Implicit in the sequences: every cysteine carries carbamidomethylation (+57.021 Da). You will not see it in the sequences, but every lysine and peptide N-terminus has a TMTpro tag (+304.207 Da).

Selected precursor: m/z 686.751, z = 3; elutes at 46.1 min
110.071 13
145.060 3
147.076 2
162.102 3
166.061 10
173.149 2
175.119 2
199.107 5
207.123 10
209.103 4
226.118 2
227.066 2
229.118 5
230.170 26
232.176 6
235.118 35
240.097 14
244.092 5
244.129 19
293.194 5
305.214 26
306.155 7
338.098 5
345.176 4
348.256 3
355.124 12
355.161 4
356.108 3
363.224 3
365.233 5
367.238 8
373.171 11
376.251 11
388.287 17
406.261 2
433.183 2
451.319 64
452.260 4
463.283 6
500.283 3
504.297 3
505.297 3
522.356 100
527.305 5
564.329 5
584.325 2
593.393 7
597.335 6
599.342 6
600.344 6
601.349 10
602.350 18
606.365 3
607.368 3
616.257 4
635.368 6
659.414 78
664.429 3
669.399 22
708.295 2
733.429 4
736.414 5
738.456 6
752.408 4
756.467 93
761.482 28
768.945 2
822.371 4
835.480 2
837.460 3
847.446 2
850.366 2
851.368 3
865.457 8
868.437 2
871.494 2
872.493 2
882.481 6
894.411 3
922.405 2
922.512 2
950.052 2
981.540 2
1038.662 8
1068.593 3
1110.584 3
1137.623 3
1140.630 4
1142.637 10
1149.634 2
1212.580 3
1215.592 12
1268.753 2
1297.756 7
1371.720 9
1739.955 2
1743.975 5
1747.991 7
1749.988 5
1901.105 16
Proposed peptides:
1. ASTATEKPAAAK (prob. 99%)
Modifications: only the fixed ones
Elemental formula: C72[13C]21H159N17[15N]6O27
Monoisotopic mass: 2057.2302 Da
Matched intensity: 31%
Backbone bonds with an ion: 11 of 11
Source protein: Histone H1.1 (H1-1, P43275)
Position in protein: 11-22
Organism: Mus musculus
Observed mass: 2057.231 Da
Stretches of unproven order: none
Interpreted peaks: 305.214 -> whole tag | 348.256 -> a1 | 376.251 -> b1 | 451.319 -> y1 | 463.283 -> b2 | 522.356 -> y2 | 564.329 -> b3 | 593.393 -> y3 | 607.368 -> a4 | 635.368 -> b4 | 664.429 -> y4 | 733.429 -> b9++ | 736.414 -> b5 | 761.482 -> y5 | 768.945 -> b10++ | 837.460 -> a6 | 847.446 -> b6-H2O | 865.457 -> b6 | 1297.756 -> b7

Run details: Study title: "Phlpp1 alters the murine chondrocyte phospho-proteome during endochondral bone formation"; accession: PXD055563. The sample comes from Mus musculus. Sample details: material: chondrocytes; extract: total protein (unenriched); fraction: 10. The enzyme used for digestion was trypsin. Data acquired on Orbitrap Fusion Lumos.